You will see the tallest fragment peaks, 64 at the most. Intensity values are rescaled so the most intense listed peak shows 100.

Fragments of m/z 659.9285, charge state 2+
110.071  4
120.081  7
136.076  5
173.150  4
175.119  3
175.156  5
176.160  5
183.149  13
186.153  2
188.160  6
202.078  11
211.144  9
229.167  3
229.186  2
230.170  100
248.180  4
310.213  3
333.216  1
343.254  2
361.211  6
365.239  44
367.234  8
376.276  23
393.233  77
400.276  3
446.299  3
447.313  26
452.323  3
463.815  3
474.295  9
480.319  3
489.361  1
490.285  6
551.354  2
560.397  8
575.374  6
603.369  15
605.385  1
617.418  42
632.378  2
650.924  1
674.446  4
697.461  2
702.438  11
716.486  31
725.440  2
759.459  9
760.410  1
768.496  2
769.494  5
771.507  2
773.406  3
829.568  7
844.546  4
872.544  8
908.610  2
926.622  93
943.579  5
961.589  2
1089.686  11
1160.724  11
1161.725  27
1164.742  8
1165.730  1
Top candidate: (+229.16)-YPIVGIAK(+229.16) (near certain)
Modifications: a TMT 6/10/11-plex tag on the N-terminus and a TMT 6/10/11-plex tag on K8; Formula: C58[13C]8H109N11[15N]2O14; Error: -0.1 ppm; Share of listed intensity explained: 78%; Bonds covered: 7 of 7; From protein: Endonuclease V (EU348_21690, A0A411DTD0); Location: 99-106; Order not shown by the fragments: none
Ions assigned: 136.076: imm Y; 183.149: PI-CO internal; 211.144: PI internal; 230.170: tag ion; 310.213: PIV internal; 365.239: a1; 367.234: PIVG internal; 376.276: y1; 393.233: b1; 447.313: y2; 463.815: y7++; 480.319: PIVGI internal; 490.285: b2; 551.354: PIVGIA internal; 560.397: y3; 575.374: a3; 603.369: b3; 617.418: y4; 650.924: parent-H2O++; 674.446: a4; 702.438: b4; 716.486: y5; 759.459: b5; 829.568: y6; 844.546: a6; 872.544: b6; 926.622: y7; 943.579: b7

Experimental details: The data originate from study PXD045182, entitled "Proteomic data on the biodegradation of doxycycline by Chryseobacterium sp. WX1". The sample was obtained from Chryseobacterium sp. P567. Conditions of this sample: strain: WX1; material: cells; time: 24 h; medium: doxycycline degradation medium. Digestion was done with trypsin. How were the spectra acquired? On Orbitrap Exploris 480, using HCD.